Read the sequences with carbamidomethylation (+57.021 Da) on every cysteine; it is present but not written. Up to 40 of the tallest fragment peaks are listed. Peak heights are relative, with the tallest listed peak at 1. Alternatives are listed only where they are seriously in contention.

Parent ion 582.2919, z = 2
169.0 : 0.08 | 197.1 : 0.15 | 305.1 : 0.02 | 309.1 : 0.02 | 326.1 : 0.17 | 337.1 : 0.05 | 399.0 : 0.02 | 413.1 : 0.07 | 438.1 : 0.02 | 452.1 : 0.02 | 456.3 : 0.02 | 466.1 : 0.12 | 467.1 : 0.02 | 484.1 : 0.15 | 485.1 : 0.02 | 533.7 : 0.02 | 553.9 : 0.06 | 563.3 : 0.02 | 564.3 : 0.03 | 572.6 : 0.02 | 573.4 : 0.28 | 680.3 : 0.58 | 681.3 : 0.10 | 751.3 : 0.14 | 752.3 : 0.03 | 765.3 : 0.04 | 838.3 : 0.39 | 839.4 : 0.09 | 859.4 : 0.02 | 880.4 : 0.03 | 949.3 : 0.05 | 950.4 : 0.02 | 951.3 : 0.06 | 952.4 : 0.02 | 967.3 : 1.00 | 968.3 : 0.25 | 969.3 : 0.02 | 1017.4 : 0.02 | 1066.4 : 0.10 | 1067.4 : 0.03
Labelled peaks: 305.1 [y3], 452.1 [y4], 680.3 [y6], 751.3 [y7], 838.3 [y8], 967.3 [y9], 1066.4 [y10], 533.7 [y10^2+], 197.1 [b2], 326.1 [b3], 413.1 [b4], 484.1 [b5], 859.4 [b8], 1017.4 [b10], 949.3 [y9-18], 466.1 [b5-18], 563.3 [b6-18], 169.0 [a2], 456.3 [a5], 573.4 [precursor-18^2+], 467.1 [b5-18 iso1], 485.1 [b5 iso1], 681.3 [y6 iso1], 752.3 [y7 iso1], 839.4 [y8 iso1], 968.3 [y9 iso1], 1067.4 [y10 iso1]
Best candidate: PVESAPMFSAK 0.99
PTMs: none
Formula: C52H82N12O16S
Precursor error: +0.0 ppm
Matched intensity: 91%
Backbone bonds with an ion: 8 of 10
Measured neutral mass: 1162.569 Da
Termini: one end was not made by the enzyme

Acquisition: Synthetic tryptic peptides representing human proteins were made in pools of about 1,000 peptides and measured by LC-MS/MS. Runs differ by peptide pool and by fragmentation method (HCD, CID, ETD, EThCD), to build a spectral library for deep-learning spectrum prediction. Sample details: run type: standard; material: synthetic tryptic peptide pool. Spectra from Orbitrap Fusion ETD, fragmentation method CID. Fragments were measured at unit resolution, so match them within 0.5 m/z. Material: synthetic peptides.